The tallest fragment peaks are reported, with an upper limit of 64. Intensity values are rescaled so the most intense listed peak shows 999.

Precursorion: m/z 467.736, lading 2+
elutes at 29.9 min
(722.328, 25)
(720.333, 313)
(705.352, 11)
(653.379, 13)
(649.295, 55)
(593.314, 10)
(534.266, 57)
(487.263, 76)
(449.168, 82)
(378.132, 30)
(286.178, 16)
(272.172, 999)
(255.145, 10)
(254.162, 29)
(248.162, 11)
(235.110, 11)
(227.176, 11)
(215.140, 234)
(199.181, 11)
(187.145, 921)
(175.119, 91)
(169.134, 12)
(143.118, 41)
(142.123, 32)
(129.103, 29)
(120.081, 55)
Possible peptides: {"TIAN(+0.98)FDPR": "75%", "TLADFDPR": "20%"}
Precursor neutral mass: 933.457 Da
What each peak is for the leading candidate:
- 120.081: F immonium
- 175.119: y1
- 187.145: a2
- 215.140: b2
- 254.162: y2-H2O
- 255.145: y2-NH3
- 272.172: y2
- 286.178: b3
- 378.132: int(N(+0.98)FD)
- 449.168: int(AN(+0.98)FD)
- 534.266: y4
- 649.295: y5
- 720.333: y6

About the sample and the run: This one is from Homo sapiens. Proteolytic enzyme: trypsin. The spectra were recorded with HCD fragmentation.